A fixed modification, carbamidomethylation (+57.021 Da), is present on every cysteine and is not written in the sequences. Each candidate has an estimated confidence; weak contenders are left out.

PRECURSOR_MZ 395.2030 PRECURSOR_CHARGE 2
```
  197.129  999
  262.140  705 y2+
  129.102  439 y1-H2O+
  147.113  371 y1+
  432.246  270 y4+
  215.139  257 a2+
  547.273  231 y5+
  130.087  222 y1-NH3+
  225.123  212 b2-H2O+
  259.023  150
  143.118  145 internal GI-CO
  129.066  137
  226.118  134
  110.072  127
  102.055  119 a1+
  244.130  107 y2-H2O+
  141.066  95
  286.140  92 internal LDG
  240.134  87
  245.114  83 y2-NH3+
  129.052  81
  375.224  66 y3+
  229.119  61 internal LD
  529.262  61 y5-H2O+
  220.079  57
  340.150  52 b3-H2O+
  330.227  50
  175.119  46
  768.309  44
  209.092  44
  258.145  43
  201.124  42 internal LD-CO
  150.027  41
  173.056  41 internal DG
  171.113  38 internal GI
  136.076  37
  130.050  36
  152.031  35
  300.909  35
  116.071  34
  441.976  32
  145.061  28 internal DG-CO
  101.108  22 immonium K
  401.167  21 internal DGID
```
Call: ELDGIDK - confident, 99%
Elemental formula: C33H56N8O14
Monoisotopic mass: 788.3916 Da
Precursor mass error: -0.2 ppm
Protein match: Amino acid transporter heavy chain SLC3A1 (Slc3a1, Q64319)
Residues: 582-588
Organism: Rattus norvegicus
Precursor neutral mass: 788.391 Da
Residues whose order the peaks leave open: E1-L2

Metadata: The sample was sourced from Rattus norvegicus. The sample: method: nanoLC-MS/MS, data-dependent acquisition, label-free. Proteins were digested with trypsin.